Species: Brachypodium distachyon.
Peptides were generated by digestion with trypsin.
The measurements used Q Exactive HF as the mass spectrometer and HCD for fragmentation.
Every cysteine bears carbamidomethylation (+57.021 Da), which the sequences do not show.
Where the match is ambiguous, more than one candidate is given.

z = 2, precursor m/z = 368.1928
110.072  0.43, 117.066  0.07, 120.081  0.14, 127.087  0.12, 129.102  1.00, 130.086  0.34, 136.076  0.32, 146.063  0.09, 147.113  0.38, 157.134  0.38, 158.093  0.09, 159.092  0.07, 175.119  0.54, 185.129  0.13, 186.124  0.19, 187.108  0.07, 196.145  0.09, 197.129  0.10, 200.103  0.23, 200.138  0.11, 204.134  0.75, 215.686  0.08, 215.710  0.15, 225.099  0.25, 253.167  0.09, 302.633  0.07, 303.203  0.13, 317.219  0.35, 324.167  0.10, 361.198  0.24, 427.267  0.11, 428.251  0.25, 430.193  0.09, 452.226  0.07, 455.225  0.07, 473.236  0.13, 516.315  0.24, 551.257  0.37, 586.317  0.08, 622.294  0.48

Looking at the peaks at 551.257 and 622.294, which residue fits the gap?
The step is 71.037; alanine (A) has residue mass 71.037 and matches it.

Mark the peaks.
y(1) (175.119); y(5) (551.257); y(6) (622.294); b(2) (185.129); y(1)-NH3 (158.093); a(2) (157.134); Imm-F (120.081)

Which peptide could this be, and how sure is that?
LAGGFN(deam)R
Certainty: 95%

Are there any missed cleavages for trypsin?
There are none.